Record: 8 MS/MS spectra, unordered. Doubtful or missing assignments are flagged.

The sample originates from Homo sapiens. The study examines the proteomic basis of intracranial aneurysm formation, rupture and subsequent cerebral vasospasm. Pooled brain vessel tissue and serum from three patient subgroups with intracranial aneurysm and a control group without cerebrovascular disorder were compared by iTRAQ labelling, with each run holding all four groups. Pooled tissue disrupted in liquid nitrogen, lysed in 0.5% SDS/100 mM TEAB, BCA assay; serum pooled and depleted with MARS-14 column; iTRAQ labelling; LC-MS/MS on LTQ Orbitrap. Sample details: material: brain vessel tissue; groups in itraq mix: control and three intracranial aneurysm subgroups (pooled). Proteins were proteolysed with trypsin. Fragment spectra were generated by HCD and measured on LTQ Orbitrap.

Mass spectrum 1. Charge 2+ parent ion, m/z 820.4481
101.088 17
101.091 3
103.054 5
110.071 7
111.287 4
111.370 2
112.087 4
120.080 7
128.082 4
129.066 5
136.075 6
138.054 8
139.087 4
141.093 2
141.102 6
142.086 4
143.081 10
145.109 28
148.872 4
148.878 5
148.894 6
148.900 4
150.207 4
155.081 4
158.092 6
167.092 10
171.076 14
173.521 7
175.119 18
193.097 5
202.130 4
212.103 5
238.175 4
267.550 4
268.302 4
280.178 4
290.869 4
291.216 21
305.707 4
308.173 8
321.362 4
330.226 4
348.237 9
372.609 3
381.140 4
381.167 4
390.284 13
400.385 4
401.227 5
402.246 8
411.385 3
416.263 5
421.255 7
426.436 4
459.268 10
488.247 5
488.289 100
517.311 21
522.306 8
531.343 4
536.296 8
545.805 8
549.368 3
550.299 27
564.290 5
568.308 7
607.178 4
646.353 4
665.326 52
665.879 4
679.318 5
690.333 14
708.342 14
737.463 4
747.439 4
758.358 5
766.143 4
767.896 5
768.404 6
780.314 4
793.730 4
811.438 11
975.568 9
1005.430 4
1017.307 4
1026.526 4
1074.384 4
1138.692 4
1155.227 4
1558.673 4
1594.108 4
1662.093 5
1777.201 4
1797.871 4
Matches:
#1 [+144.1021]-YLEN[+0.9840]GK[+144.1021]ETLQR 0.90
Precursor mass error: -0.3 ppm
Matched intensity: 45%
Interpreted peaks:
ion	m/z
y(7)++	488.289
b(4)+	665.326
cleaved tag	145.109
b(3)+	550.299
y(4)+	517.311
y(1)+	175.119
prec-H2O++	811.438
internal GK[+144.1021]E	459.268
y(7)+	975.568
b(1)+	308.173
a(3)+	522.306
y(8)++	545.805
b(2)+	421.255
y(1)-NH3+	158.092
immonium Y	136.075
y(3)+	416.263
y(5)+	646.353
a(1)+	280.178
immonium R-NH3	112.087

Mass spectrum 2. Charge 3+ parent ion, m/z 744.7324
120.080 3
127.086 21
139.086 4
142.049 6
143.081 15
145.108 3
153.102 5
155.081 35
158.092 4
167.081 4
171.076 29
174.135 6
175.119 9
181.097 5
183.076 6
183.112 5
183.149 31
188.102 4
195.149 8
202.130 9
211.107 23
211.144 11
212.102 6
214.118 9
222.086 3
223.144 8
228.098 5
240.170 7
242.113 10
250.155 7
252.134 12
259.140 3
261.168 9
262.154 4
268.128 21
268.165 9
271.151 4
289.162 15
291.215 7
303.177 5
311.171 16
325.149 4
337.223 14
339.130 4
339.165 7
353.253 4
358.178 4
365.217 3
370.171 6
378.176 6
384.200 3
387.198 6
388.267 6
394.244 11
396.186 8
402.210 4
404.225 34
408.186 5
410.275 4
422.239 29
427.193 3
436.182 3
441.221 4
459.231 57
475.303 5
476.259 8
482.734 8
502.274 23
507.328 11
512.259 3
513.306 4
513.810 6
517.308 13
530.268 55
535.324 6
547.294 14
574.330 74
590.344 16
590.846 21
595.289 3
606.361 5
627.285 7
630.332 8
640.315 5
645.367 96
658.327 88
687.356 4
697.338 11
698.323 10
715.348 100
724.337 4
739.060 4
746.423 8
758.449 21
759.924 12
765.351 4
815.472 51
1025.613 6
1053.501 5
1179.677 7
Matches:
#1 [+144.1021]-GSP[+15.9949]GAQGPP[+15.9949]GAPGPLGIAGITGAR 0.70
Interpreted peaks:
ion	m/z
b(7)+	715.348
y(7)+	645.367
b(6)+	658.327
y(6)+	574.330
b(4)+	459.231
b(5)+	530.268
y(9)+	815.472
internal GP	155.081
y(4)+	404.225
internal PL-CO	183.149
internal PGPLG	422.239
internal P[+15.9949]G	171.076
a(5)+	502.274
internal PP[+15.9949]	211.107
internal GP-CO	127.086
internal GPP[+15.9949]	268.128
y(8)+	758.449
y(13)++ isotope	590.846
y(13)++	590.344
b(2)+	289.162
internal P[+15.9949]G-CO	143.081
y(5)+	517.308
internal PGP	252.134
b(7)-H2O+	697.338
internal PL	211.144
b(7)-NH3+	698.323
internal P[+15.9949]GA	242.113
internal GPL	268.165
y(1)+	175.119
b(1)+	202.130
a(2)+	261.168
a(6)+	630.332
internal QGPP[+15.9949]	396.186
internal PP[+15.9949]GA	339.165
y(5)-H2O++	250.155
y(13)+	1179.677
y(4)-NH3+	387.198
internal P[+15.9949]GAQ	370.171
internal PGPLGI	535.324
a(1)+	174.135
y(11)+	1025.613
b(11)+	1053.501
b(6)-H2O+	640.315
internal PP[+15.9949]-CO	183.112
y(3)+	303.177
a(7)+	687.356
y(1)-NH3+	158.092
y(11)++	513.306
prec-NH3+++	739.060
b(3)+	402.210
b(4)-H2O+	441.221
internal GPP[+15.9949]G	325.149
b(2)-H2O+	271.151
cleaved tag	145.108
internal PGPL	365.217
b(5)-H2O+	512.259
internal P[+15.9949]GAQG	427.193
b(3)-H2O+	384.200

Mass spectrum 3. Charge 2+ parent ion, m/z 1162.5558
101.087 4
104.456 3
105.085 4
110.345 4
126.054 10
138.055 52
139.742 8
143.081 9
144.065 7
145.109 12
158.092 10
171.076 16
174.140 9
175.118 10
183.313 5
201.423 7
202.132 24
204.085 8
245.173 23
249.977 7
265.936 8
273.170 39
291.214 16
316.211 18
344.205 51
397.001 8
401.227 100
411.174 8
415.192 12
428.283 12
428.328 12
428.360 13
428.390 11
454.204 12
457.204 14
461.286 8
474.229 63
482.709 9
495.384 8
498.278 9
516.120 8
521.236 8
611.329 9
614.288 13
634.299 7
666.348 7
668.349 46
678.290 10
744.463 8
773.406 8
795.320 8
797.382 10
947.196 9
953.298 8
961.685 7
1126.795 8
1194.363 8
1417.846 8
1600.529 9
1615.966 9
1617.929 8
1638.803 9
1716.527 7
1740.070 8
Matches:
#1 [+144.1021]-GAAGPP[+15.9949]GPP[+15.9949]GAAGTP[+15.9949]GLQGM[+15.9949]P[+15.9949]GER 0.35
Interpreted peaks:
ion	m/z
b(4)+	401.227
y(4)+	474.229
b(3)+	344.205
b(7)+	668.349
b(2)+	273.170
b(1)+	202.132
a(2)+	245.173
a(3)+	316.211
internal P[+15.9949]G	171.076
y(4)-NH3+	457.204
y(6)-CH4SO+	614.288
cleaved tag	145.109
y(6)+	678.290
y(1)+	175.118
y(1)-NH3+	158.092
b(6)+	611.329
internal AA	143.081
b(5)+	498.278

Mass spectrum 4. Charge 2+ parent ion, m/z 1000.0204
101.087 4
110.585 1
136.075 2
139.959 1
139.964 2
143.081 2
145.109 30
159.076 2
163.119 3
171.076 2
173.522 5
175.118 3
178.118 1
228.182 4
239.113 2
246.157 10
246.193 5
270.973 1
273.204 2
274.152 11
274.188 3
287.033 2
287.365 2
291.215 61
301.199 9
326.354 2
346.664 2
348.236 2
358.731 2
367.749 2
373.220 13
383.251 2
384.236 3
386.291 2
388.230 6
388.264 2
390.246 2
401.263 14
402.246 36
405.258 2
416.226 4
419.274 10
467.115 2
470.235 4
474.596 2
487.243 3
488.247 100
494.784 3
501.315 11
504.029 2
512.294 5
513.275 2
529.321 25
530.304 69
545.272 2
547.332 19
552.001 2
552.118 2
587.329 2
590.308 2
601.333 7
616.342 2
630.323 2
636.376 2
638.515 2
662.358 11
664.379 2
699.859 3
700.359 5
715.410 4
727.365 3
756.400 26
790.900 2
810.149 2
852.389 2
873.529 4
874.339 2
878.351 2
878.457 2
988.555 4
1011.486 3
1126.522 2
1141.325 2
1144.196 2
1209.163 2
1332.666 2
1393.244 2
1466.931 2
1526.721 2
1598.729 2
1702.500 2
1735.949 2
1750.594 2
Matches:
#1 [+144.1021]-EVDLK[+144.1021]DYE[+57.0215]DQQK[+144.1021] 0.75
Interpreted peaks:
ion	m/z
b(3)+	488.247
y(3)-NH3+	530.304
y(1)+	291.215
y(2)-NH3+	402.246
cleaved tag	145.109
y(9)++	756.400
y(3)-H2O+	529.321
y(3)+	547.332
y(2)-H2O+	401.263
b(2)+	373.220
internal DLK[+144.1021]	501.315
y(4)+	662.358
b(1)+	274.152
y(2)+	419.274
a(1)+	246.157
b(4)+	601.333
internal K[+144.1021]D	388.230
y(8)++ isotope	700.359
b(6)+	988.555
b(3)-H2O+	470.235
b(5)+	873.529
b(6)++	494.784
y(1)-NH3+	274.188
y(8)++	699.859
y(6)+	1011.486
internal DLK[+144.1021]D	616.342
y(1)-H2O+	273.204
immonium Y	136.075
internal LK[+144.1021]	386.291
internal LK[+144.1021]DY	664.379
y(7)+	1126.522

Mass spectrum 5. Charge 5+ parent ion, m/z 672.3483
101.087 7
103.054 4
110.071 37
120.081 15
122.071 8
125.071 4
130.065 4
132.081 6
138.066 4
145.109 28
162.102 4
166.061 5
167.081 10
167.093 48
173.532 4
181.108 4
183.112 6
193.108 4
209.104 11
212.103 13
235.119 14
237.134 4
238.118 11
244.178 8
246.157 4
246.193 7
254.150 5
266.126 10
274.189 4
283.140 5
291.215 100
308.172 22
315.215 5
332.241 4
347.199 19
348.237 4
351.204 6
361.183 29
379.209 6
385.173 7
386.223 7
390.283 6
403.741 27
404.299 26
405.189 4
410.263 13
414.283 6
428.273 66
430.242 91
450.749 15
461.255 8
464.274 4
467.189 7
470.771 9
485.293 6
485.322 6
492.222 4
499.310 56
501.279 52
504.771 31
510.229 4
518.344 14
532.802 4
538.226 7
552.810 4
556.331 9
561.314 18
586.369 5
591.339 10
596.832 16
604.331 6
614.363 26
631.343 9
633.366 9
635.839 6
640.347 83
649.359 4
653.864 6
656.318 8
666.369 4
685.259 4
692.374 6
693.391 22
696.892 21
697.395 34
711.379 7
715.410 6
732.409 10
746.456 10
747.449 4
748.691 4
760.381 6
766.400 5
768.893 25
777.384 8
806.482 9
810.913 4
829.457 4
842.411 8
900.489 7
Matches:
#1 [+144.1021]-VADALTNAVAHVDDM[+15.9949]PNALSALSDLH[+57.0215]AHK[+144.1021] 0.65
#2 [+144.1021]-VADALTNAVAHVDDMP[+15.9949]NALSALSDLH[+57.0215]AHK[+144.1021] 0.05
Interpreted peaks (first sequence):
ion	m/z
y(1)+	291.215
b(3)+	430.242
y(10)++	640.347
y(2)+	428.273
y(3)+	499.310
b(4)+	501.279
immonium H	110.071
b(6)-H2O+	697.395
y(7)++	504.771
cleaved tag	145.109
y(5)++	403.741
b(5)+	614.363
b(14)++	768.893
y(4)+	693.391
internal LH[+57.0215]	308.172
y(11)++	696.892
y(4)++	347.199
y(8)++	561.314
y(9)++	596.832
y(2)-H2O+	410.263
internal PN	212.103
internal AH	209.104
internal H[+57.0215]A	266.126
y(12)++	732.409
y(10)-H2O++	631.343
y(5)+	806.482
b(1)+	244.178
b(15)++	842.411
y(6)++	461.255
internal HVDD	467.189
b(13)++	711.379
b(8)+	900.489
b(6)+	715.410
internal LH[+57.0215]A	379.209
b(14)-NH3++	760.381
b(12)++	653.864
b(11)++	604.331
a(5)+	586.369
b(2)+	315.215
internal PNA	283.140
internal HV	237.134
internal SDLH[+57.0215]	510.229
internal AH-CO	181.108
b(7)+	829.457
y(1)-NH3+	274.189

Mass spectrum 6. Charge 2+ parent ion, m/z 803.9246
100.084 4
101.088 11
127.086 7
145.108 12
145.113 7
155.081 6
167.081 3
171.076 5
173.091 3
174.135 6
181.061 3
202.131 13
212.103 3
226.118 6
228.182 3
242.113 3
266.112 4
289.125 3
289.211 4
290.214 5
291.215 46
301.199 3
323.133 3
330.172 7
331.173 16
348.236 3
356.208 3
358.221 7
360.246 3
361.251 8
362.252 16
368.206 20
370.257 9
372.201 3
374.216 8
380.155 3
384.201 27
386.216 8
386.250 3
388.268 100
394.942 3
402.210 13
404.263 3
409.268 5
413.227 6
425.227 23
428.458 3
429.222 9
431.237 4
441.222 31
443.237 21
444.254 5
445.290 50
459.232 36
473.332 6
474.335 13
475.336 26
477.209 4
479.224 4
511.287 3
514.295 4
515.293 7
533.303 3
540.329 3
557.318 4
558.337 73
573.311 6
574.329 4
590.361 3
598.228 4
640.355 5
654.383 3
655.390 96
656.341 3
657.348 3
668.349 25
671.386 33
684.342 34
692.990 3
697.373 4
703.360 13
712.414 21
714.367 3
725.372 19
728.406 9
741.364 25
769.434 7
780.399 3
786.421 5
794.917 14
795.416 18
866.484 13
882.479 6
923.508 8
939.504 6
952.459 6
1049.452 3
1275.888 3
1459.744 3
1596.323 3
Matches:
#1 [+144.1021]-GPSGPQGP[+15.9949]GGPP[+15.9949]GPK[+144.1021] 0.45
#2 [+144.1021]-GP[+15.9949]SGPQGPGGPP[+15.9949]GPK[+144.1021] 0.20
#3 [+144.1021]-GPSGP[+15.9949]QGPGGPP[+15.9949]GPK[+144.1021] 0.05
Interpreted peaks (first sequence):
ion	m/z
y(2)+	388.268
y(5)+	655.390
y(4)+	558.337
y(3)+	445.290
y(1)+	291.215
b(6)+	668.349
b(4)-H2O+	425.227
b(4)+	443.237
y(6)+	712.414
b(3)-H2O+	368.206
b(7)+	725.372
prec-NH3++	795.416
prec-H2O++	794.917
y(14)++	703.360
b(1)+	202.131
cleaved tag	145.108
y(2)-H2O+	370.257
b(3)+	386.216
y(7)+	769.434
a(3)+	358.221
internal GP-CO	127.086
a(1)+	174.135
internal PQ	226.118
b(10)+	952.459
internal GP	155.081
y(9)+	939.504
y(8)+	882.479
internal GP[+15.9949]	171.076
a(6)+	640.355
a(7)+	697.373
internal GGP	212.103
y(4)-H2O+	540.329
internal PSG	242.113

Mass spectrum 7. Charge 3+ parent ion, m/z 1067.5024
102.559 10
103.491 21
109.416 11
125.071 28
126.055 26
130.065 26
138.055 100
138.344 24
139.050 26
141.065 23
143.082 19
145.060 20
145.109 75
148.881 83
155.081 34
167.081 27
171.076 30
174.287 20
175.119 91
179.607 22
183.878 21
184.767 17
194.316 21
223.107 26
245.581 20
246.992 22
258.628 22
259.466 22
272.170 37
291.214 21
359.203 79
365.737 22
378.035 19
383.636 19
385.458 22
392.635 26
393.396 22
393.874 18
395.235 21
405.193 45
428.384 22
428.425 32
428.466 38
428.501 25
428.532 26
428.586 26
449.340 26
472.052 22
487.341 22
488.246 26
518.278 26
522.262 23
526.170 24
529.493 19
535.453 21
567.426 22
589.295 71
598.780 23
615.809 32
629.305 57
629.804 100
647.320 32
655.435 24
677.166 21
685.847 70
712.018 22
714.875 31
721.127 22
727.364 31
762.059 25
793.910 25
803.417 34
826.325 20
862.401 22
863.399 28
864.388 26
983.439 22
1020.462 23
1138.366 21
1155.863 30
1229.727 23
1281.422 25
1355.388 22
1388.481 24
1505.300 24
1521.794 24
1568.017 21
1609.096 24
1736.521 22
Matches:
#1 [+144.1021]-MELERPGGNEITRGGSTSYGTGSETESPR at M+1 0.85
Matched intensity: 30%
From protein: Fibrinogen alpha chain (FGA, P02671)
Interpreted peaks:
ion	m/z
b(10)++ isotope	629.804
y(1)+	175.119
y(3)+	359.203
cleaved tag	145.109
y(5)+	589.295
b(11)++	685.847
b(10)++	629.305
b(2)+	405.193
y(2)+	272.170
b(5)+	803.417
b(4)+	647.320
b(12)-H2O++	727.364
b(3)+	518.278
y(4)+	488.246
y(10)+	1020.462

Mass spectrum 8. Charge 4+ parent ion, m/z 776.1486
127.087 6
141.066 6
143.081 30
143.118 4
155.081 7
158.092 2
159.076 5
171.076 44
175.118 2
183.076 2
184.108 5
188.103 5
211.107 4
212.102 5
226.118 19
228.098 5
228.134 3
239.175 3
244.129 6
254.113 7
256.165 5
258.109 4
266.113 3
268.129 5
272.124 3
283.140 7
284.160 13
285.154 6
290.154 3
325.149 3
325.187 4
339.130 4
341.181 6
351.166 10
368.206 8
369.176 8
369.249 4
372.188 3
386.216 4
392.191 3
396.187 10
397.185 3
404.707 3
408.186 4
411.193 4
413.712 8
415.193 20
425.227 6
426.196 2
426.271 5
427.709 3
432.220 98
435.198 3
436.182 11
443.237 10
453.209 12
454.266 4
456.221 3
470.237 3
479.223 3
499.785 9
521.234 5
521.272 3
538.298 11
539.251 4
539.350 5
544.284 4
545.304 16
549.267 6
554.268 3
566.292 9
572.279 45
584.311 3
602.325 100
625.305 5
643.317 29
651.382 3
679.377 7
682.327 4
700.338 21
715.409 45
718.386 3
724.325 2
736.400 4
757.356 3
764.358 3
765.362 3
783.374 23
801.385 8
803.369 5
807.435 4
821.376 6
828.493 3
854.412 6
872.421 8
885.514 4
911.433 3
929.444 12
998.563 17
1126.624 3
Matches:
#1 [+144.1021]-GPSGEAGTAGPP[+15.9949]GTP[+15.9949]GPQGLLGAP[+15.9949]GILGLP[+15.9949]GSR 0.30
Interpreted peaks:
ion	m/z
y(6)+	602.325
y(4)+	432.220
y(7)+	715.409
b(5)+	572.279
internal P[+15.9949]G	171.076
internal P[+15.9949]G-CO	143.081
b(6)+	643.317
b(8)-H2O+	783.374
b(7)+	700.338
y(4)-NH3+	415.193
internal PQ	226.118
y(10)+	998.563
y(5)+	545.304
internal P[+15.9949]GI	284.160
b(10)+	929.444
internal P[+15.9949]GPQG	453.209
b(4)+	443.237
internal P[+15.9949]GPQ	396.187
internal P[+15.9949]GPQGL	566.292
y(10)++	499.785
b(9)+	872.421
b(8)+	801.385
internal PP[+15.9949]GT	369.176
b(3)-H2O+	368.206
internal GP	155.081
internal GPQ	283.140
internal P[+15.9949]GT-H2O	254.113
b(4)-H2O+	425.227
internal GP-CO	127.087
internal GLP[+15.9949]G	341.181
b(9)-H2O+	854.412
internal GT-H2O	141.066
b(6)-H2O+	625.305
internal GPP[+15.9949]	268.129
internal GT	159.076
a(5)+	544.284
internal PP[+15.9949]	211.107
internal P[+15.9949]GILG	454.266
y(9)+	885.514
internal GEA	258.109
b(7)-H2O+	682.327
b(3)+	386.216
y(8)+	828.493
y(12)+	1126.624
internal GPP[+15.9949]G	325.149
y(6)-H2O+	584.311
b(5)-H2O+	554.268
b(10)-H2O+	911.433
internal P[+15.9949]GT	272.124
y(1)-NH3+	158.092
y(1)+	175.118